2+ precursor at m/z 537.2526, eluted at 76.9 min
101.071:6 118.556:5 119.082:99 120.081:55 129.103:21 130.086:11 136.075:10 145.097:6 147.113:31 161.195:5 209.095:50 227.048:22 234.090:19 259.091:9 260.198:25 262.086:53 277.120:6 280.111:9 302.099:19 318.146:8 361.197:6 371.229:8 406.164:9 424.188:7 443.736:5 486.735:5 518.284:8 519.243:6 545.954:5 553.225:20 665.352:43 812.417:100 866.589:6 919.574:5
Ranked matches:
* TC(cam)FFEEIK 99%
Calculated mass: 1072.4899 Da; Intensity explained: 59%; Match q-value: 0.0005; Measured neutral mass: 1072.491 Da; Stretches of unproven order: none
Assignments:
ion	m/z
immonium F	120.08
y1-H2O+	129.10
y1-NH3+	130.09
y1+	147.11
a2+	234.09
EE internal	259.09
y2+	260.20
b2+	262.09
FE internal	277.12
y3-H2O+	371.23
FEE internal	406.16
FFE internal	424.19
y7++	486.74
y4+	518.28
FEEI internal	519.24
y5+	665.35
y6+	812.42

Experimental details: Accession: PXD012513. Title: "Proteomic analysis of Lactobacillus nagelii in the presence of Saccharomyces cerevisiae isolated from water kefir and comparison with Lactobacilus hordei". Experimental condition: organism: Liquorilactobacillus hordei; strain: TMW 1.1822; material: whole culture cells; treatment: none (single culture); time: 10 hour; medium: water kefir medium. Enzymatic digestion was performed using trypsin. The spectra come from Q Exactive HF, and fragmentation was by HCD.